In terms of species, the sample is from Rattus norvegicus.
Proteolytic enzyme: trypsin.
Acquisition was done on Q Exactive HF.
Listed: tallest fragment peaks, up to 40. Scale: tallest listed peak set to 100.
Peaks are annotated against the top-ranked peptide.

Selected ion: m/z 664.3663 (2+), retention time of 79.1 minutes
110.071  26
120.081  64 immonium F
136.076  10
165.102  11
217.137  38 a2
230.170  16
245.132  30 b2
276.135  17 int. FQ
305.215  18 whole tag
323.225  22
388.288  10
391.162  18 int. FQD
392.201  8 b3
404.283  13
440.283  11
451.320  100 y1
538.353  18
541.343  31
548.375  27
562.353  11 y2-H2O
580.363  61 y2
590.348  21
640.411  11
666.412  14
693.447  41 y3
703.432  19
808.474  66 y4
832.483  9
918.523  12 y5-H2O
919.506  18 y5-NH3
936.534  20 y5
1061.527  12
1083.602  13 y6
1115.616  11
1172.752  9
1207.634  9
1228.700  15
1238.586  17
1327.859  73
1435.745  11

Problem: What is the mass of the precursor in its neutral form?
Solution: Using (m/z − 1.00728) × 2, the mass is 1326.718 Da.

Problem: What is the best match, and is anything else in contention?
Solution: MLFQDLEK(+304.21) [near certain]

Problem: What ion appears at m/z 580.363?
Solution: The ion y2 accounts for m/z 580.363: the last 2 residues (EK), charge 1+.

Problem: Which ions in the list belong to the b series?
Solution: b2 and b3.

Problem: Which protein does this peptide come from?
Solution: Glutamate receptor 1 (Gria1, P19490), residues 187 to 194.